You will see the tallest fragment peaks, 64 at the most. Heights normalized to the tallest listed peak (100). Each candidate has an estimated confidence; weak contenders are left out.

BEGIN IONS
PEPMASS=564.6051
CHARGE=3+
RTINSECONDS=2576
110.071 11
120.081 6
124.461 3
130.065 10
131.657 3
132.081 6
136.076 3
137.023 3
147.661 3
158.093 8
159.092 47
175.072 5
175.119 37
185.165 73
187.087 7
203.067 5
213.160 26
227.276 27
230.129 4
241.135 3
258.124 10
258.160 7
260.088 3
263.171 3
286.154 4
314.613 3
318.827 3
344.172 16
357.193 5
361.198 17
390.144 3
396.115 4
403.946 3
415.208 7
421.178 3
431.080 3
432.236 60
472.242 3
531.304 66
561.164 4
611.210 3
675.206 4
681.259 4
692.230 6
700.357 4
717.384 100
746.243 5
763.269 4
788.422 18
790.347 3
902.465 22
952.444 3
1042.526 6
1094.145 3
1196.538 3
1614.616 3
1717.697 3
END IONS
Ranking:
#1 IVSDGNGM[+15.9949]NAWVAWR	99%
Calculated monoisotopic mass: 1690.7886 Da
Share of listed intensity explained: 79%
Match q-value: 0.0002
Order not fixed by the main ion series: I1-V2, S3-G5, N6-M8
Peak labels: 175.119 = y1, 361.198 = y2, 432.236 = y3, 531.304 = y4, 717.384 = y5, 788.422 = y6, 902.465 = y7, 213.160 = b2, 472.242 = b5, 790.347 = b8, 158.093 = y1-NH3, 344.172 = y2-NH3, 415.208 = y3-NH3, 700.357 = y5-NH3, 1042.526 = y9-CH4SO, 185.165 = a2, 175.072 = internal SD-CO, 203.067 = internal SD, 230.129 = internal AW-CO, 258.124 = internal AW, 258.160 = internal WV-CO, 260.088 = internal SDG, 286.154 = internal WV, 357.193 = internal AWV, 390.144 = internal GM[+15.9949]NA, 159.092 = imm(W)

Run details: The sample was digested using trypsin. The method of fragmentation was HCD.